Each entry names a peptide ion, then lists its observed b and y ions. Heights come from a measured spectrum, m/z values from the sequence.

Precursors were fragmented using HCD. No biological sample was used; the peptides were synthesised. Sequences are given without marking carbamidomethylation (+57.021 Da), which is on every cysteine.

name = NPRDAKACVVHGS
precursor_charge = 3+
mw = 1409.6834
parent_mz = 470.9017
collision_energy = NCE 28
peak;Product m/z;Intensity [%];label
1;106.050;7;y1
2;163.071;28;y2
3;242.119;1;b4^2
4;300.130;33;y3
5;329.652;7;y6^2
6;341.685;11;b6^2
7;365.171;12;y7^2
8;368.204;17;b3
9;377.204;29;b7^2
10;399.199;14;y4
11;429.219;8;y8^2
12;457.219;12;b8^2
13;464.737;100;y9^2
14;483.231;98;b4
15;498.267;18;y5
16;506.753;23;b9^2
17;522.251;3;y10^2
18;554.268;20;b5
19;556.287;51;b10^2
20;600.301;1;y11^2
21;624.817;54;b11^2
22;648.828;5;y12^2
23;653.328;3;b12^2
24;658.298;25;y6
25;682.363;17;b6
26;729.335;29;y7
27;753.400;3;b7
28;1111.568;1;b10
//

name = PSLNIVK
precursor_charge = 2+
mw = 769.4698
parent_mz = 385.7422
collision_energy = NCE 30
peak;Product m/z;Intensity [%];label
1;147.113;46;y1
2;185.092;21;b2
3;246.181;24;y2
4;298.176;9;b3
5;359.265;7;y3
6;412.219;56;b4
7;473.308;12;y4
8;525.303;33;b5
9;586.392;26;y5
10;624.372;2;b6
11;673.424;100;y6
//

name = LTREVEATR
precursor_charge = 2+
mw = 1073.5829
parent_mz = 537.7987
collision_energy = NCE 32
peak;Product m/z;Intensity [%];label
1;175.119;100;y1
2;215.139;18;b2
3;347.204;71;y3
4;371.240;19;b3
5;430.733;22;y7^2
6;476.246;20;y4
7;481.257;16;y8^2
8;500.283;14;b4
9;575.315;39;y5
10;599.351;12;b5
11;704.357;58;y6
12;728.394;86;b6
13;799.431;42;b7
14;860.458;6;y7
15;900.479;51;b8
//

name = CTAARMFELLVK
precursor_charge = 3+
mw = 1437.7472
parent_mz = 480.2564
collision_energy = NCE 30
peak;Product m/z;Intensity [%];label
1;147.113;53;y1
2;246.181;30;y2
3;262.086;9;b2
4;359.265;3;y3
5;472.349;9;y4
6;484.210;11;b8^2
7;518.305;3;y8^2
8;540.752;4;b9^2
9;553.823;27;y9^2
10;560.261;3;b5
11;589.342;100;y10^2
12;601.392;9;y5
13;639.866;49;y11^2
14;879.501;2;y7
15;967.412;10;b8
16;1080.496;10;b9
17;1193.581;3;b10
//

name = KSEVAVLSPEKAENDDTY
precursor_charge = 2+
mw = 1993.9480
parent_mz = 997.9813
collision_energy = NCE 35
peak;Product m/z;Intensity [%];label
1;182.081;26;y1
2;216.134;39;b2
3;283.129;26;y2
4;345.177;46;b3
5;444.245;57;b4
6;515.282;100;b5
7;614.351;94;b6
8;627.226;6;y5
9;684.872;10;b13^2
10;727.435;75;b7
11;741.894;7;b14^2
12;799.407;14;b15^2
13;814.467;58;b8
14;827.305;9;y7
15;856.921;15;b16^2
16;907.444;11;b17^2
17;955.400;49;y8
18;1040.562;19;b10
19;1084.443;9;y9
20;1168.657;7;b11
21;1181.496;85;y10
22;1268.528;34;y11
23;1381.612;18;y12
24;1480.680;7;y13
//

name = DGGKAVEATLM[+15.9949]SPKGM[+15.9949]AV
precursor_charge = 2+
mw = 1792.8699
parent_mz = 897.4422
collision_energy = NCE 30
peak;Product m/z;Intensity [%];label
1;173.056;2;b2
2;189.123;4;y2
3;230.077;5;b3
4;336.159;3;y3
5;358.172;42;b4
6;393.180;4;y4
7;429.209;100;b5
8;521.275;10;y5
9;528.278;74;b6
10;618.328;78;y6
11;657.320;35;b7
12;705.360;43;y7
13;728.357;26;b8
14;729.867;9;b15^2
15;782.907;5;y15^2
16;803.384;18;b16^2
17;811.418;11;y16^2
18;829.405;17;b9
19;838.903;10;b17^2
20;839.929;20;y17^2
21;852.395;27;y8
22;942.489;18;b10
23;965.479;19;y9
24;1066.527;25;y10
25;1089.525;11;b11
26;1137.564;28;y11
27;1176.557;13;b12
28;1266.607;31;y12
29;1365.675;12;y13
30;1436.712;10;y14
//

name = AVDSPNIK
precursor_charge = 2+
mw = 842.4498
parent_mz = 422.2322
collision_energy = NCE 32
peak;Product m/z;Intensity [%];label
1;147.113;25;y1
2;171.113;45;b2
3;260.197;20;y2
4;286.140;5;b3
5;374.240;7;y3
6;471.293;66;y4
7;558.325;47;y5
8;673.352;100;y6
9;772.420;6;y7
//